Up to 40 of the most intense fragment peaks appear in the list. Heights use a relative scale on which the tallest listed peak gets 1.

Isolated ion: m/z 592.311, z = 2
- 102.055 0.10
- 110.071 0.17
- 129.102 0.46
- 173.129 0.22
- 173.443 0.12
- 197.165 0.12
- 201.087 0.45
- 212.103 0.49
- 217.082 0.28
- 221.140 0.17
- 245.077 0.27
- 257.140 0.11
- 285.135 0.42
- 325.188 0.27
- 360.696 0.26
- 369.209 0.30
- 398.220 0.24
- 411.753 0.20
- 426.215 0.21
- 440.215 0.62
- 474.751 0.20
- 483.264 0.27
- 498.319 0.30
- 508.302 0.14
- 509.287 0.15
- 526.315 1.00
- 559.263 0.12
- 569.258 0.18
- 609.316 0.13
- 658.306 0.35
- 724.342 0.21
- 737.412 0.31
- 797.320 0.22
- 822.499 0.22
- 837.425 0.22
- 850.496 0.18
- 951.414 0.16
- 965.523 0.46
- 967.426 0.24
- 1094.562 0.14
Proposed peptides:
* KIFHPNIDEA (0.99)
PTMs: none
Molecular formula: C54H82N14O16
Theoretical neutral mass: 1182.6033 Da
Intensity explained: 74%
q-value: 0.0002
From protein: Ubiquitin-conjugating enzyme E2 H (UBE2H, P62256)
Residues: 73-82
Measured neutral mass: 1182.607 Da
Ions assigned: 658.306 [y6], 526.315 [b4], 737.412 [b6], 369.209 [b6++], 850.496 [b7], 965.523 [b8], 483.264 [b8++], 1094.562 [b9], 201.087 [y2-H2O], 508.302 [b4-H2O], 509.287 [b4-NH3], 360.696 [b6-NH3++], 474.751 [b8-NH3++], 498.319 [a4], 822.499 [a7], 212.103 [PN internal], 217.082 [DE-CO internal], 245.077 [DE internal], 257.140 [FH-CO internal], 285.135 [FH internal], 325.188 [PNI internal], 398.220 [IFH internal], 440.215 [PNID internal], 569.258 [PNIDE internal], 102.055 [immonium E], 110.071 [immonium H]

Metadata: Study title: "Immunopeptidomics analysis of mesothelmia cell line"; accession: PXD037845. The sample originates from Homo sapiens. The peptides were not produced by a protease digestion step. Acquisition was done on Orbitrap Fusion.